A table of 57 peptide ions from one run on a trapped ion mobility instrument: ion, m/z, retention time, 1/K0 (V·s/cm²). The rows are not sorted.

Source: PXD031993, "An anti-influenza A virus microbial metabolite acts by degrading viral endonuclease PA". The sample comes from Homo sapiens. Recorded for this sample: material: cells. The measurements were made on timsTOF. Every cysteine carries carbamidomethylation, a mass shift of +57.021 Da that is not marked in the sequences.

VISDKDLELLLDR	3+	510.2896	62.9	0.823
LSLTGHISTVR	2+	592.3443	28.0	0.941
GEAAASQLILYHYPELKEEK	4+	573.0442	47.3	0.863
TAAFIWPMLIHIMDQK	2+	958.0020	88.2	1.238
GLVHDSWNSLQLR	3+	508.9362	44.9	0.792
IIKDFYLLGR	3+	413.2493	51.3	0.802
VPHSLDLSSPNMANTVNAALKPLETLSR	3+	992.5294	76.9	1.109
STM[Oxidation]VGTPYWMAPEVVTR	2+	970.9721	62.4	1.134
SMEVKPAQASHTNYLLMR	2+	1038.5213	33.3	1.204
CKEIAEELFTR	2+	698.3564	38.7	1.003
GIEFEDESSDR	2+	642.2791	24.1	0.935
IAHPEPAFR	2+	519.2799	15.7	0.872
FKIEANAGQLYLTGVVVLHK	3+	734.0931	65.0	1.028
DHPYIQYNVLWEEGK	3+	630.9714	56.4	0.865
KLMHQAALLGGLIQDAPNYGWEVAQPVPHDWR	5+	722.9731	72.5	0.961
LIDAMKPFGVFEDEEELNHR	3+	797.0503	62.9	1.026
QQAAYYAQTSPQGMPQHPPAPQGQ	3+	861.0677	32.3	0.987
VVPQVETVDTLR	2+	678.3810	39.7	0.985
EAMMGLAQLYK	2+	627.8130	56.3	0.947
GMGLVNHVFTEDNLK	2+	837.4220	46.8	1.115
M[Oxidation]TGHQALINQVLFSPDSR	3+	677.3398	51.7	0.932
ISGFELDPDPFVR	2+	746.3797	71.5	1.011
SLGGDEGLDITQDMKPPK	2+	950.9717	45.7	1.214
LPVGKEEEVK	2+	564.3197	10.6	0.959
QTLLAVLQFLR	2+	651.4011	88.3	0.958
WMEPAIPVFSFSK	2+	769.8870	81.6	1.023
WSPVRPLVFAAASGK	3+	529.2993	54.9	0.793
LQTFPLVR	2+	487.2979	47.3	0.839
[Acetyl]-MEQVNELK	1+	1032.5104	40.7	1.242
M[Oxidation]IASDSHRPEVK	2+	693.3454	7.1	0.999
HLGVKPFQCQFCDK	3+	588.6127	27.7	0.877
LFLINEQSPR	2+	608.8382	47.6	0.935
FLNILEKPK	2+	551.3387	39.9	0.936
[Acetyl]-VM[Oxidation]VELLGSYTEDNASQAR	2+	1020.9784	38.6	1.186
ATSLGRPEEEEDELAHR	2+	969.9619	19.1	1.164
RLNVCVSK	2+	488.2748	10.5	0.846
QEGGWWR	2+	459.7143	31.5	0.808
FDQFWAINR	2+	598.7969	56.7	0.915
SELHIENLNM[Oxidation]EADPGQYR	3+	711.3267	36.8	0.887
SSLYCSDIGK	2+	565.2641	22.2	0.906
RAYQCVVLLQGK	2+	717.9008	31.1	1.017
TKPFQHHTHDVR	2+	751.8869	6.3	1.032
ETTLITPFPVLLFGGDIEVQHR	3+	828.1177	88.9	1.101
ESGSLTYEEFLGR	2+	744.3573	54.9	1.013
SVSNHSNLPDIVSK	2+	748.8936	25.2	1.034
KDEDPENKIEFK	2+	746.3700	15.8	1.007
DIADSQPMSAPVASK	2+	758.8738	28.8	1.027
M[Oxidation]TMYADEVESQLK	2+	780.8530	39.6	1.050
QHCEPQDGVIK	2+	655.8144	9.1	0.964
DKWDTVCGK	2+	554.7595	13.6	0.885
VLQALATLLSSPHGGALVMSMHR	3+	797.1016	75.3	1.109
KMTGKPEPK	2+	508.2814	2.7	0.853
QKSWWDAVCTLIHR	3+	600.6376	72.4	0.867
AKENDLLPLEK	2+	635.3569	31.6	0.952
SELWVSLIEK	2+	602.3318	70.0	0.913
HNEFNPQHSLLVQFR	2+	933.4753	44.3	1.147
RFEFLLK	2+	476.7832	45.6	0.855